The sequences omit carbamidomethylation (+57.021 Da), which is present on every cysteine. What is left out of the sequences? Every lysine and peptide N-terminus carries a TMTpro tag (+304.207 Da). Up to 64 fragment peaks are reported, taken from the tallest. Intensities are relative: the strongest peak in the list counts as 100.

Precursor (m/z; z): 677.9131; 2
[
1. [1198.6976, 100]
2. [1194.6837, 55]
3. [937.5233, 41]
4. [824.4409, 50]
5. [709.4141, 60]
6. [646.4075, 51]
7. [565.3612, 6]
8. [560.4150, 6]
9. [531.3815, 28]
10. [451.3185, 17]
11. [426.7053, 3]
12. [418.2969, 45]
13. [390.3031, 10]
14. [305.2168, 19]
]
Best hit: ILDSGNK
Reliability: 0.99
Chemical formula: C47[13C]14H105N11[15N]4O18; Calculated monoisotopic mass: 1353.8113 Da; Explained intensity: 63%; Bond coverage: 5 of 6; Source protein: C-X-C motif chemokine 6 (CXCL6, P80162); Taxon: Homo sapiens; Precursor neutral mass: 1353.812 Da; Stretches of unproven order: S4-G5
Ions assigned:
[
1. [1198.6976, 100] [n/a]
2. [1194.6837, 55] [n/a]
3. [937.5233, 41] [y6]
4. [824.4409, 50] [y5]
5. [709.4141, 60] [y4]
6. [646.4075, 51] [b3]
7. [565.3612, 6] [y2]
8. [560.4150, 6] [n/a]
9. [531.3815, 28] [b2]
10. [451.3185, 17] [y1]
11. [426.7053, 3] [n/a]
12. [418.2969, 45] [b1]
13. [390.3031, 10] [a1]
14. [305.2168, 19] [n/a]
]

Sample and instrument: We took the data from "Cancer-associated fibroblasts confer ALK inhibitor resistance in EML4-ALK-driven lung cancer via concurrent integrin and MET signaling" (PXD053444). Origin (species): Homo sapiens. Experimental condition: run type: fraction series; extract: whole proteome (no phospho-enrichment); tmt channels: vehicle (DMSO) or ALK inhibitor (AL1), monoculture or coculture with fibroblasts, 4 replicates each; fraction: 18. Enzyme: trypsin. Instrument = Q Exactive.